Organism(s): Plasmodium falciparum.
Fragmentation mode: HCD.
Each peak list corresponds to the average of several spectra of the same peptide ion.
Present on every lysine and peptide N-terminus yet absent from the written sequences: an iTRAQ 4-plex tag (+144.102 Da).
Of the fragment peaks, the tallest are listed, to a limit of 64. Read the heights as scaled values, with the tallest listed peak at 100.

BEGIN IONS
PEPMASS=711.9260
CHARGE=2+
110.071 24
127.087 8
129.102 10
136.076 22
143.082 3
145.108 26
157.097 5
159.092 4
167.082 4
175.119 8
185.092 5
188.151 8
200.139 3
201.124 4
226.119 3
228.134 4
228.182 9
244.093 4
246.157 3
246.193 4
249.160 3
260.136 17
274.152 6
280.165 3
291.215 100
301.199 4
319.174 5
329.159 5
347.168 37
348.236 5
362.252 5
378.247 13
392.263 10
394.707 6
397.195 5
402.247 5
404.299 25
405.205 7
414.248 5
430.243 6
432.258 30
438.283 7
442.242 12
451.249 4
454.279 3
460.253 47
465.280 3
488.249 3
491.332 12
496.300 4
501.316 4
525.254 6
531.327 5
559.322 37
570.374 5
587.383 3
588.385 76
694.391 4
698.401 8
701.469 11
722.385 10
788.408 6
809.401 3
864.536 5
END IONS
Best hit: DSIVYLPSLK
Reliability: very high
Modified residues: only the fixed ones
Theoretical neutral mass: 1421.8374 Da
Backbone bonds with an ion: 9 of 9
From protein: Subtilisin-like protease 1 (SUB1, Q8I0V0)
Protein positions: 637-646
Protein's organism: Plasmodium falciparum
Stretches of unproven order: none
Marked peaks:
136.076: immonium Y
145.108: tag ion
157.097: internal-PS-CO
167.082: internal-PS-H2O
185.092: internal-PS
201.124: internal-SI
260.136: b1+
291.215: y1+
319.174: a2+
329.159: b2-H2O+
347.168: b2+
404.299: y2+
432.258: a3+
442.242: b3-H2O+
460.253: b3+
491.332: y3+
531.327: a4+
559.322: b4+
570.374: y4-H2O+
588.385: y4+
694.391: a5+
701.469: y5+
722.385: b5+
864.536: y6+